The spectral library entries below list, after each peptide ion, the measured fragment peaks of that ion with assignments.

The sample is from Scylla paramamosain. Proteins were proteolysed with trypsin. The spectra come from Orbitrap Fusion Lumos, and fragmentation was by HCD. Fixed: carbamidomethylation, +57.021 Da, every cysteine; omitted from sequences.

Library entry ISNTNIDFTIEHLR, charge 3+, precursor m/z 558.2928
110.071 15 Imm-H
120.081 25 Imm-F
129.066 4
129.102 6
136.076 6
155.118 5
157.061 5
171.076 5
173.128 20 a2+
175.119 27 y1+
178.304 5
183.113 7 b2-H2O+
185.055 4
187.144 6
188.103 7 int. NT-CO
198.087 8 int. NT-H2O
199.071 5
200.139 15 int. NI-CO
201.123 15 b2+
202.082 20 int. SN
216.098 32 int. NT
228.134 6 int. NI
229.118 4 int. ID
235.107 7
249.098 5 int. EH-H2O
251.150 7 int. HL
263.139 8
267.109 7 int. EH
285.119 9 int. SNT-H2O
288.203 12 y2+
303.130 7 int. SNT
313.114 5
328.060 5
330.140 4 int. NTN
364.150 4 int. DFT
380.193 7 int. IEH
382.136 6
399.162 6
400.146 5
408.235 11 y3-NH3+
417.173 4 int. SNTN
425.262 38 y3+
530.255 4 b5+
536.294 5 y4-H2O+
537.276 4 y4-NH3+
554.304 41 y4+
667.388 39 y5+
743.334 4
750.425 4 y6-H2O+
751.409 4 y6-NH3+
768.435 53 y6+
856.418 5
897.493 7 y7-H2O+
898.480 5 y7-NH3+
915.504 71 y7+
1012.520 9 y8-H2O+
1013.506 9 y8-NH3+
1030.530 100 y8+
1040.515 10
1143.615 26 y9+
1153.600 6
1240.631 5 y10-NH3+
1257.658 16 y10+
1358.706 5 y11+
Assignment confidence: confident, 99%

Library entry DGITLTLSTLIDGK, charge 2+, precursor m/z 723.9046
101.071 9
110.071 48
120.081 41
127.086 20
129.102 37 y1-H2O+
136.076 27
143.118 17
147.113 17 y1+
159.091 17
169.134 19
171.076 9
173.055 19 b2+
175.119 15
178.300 19
178.307 19
186.124 12 y2-H2O+
187.144 95
197.128 44
199.180 9
201.123 13
204.134 82 y2+
215.139 100
240.134 21
241.118 18
254.150 25 int. GIT-H2O
258.145 25 a3+
266.150 16
272.160 17 int. GIT
283.201 11
284.160 73 int. TLS-H2O
286.139 36 b3+
298.176 31 int. TLT-H2O
301.150 10 y3-H2O+
302.171 31 int. TLS
310.212 23
316.186 19 int. TLT
319.161 88 y3+
341.181 9
342.202 10 int. LID
351.165 16
367.197 21
369.177 72 b4-H2O+
385.208 35
387.187 39 b4+
387.259 11
397.244 14
403.217 9 int. TLST
411.260 20
414.235 12 y4-H2O+
415.255 15 int. LTLS
432.244 53 y4+
454.265 12
462.269 9
480.281 28
482.260 11 b5-H2O+
488.306 10
498.291 27
516.301 13
545.329 24 y5+
581.329 15
646.375 22 y6+
733.408 41 y7+
846.491 18 y8+
947.540 32 y9+
Assignment confidence: confident, 99%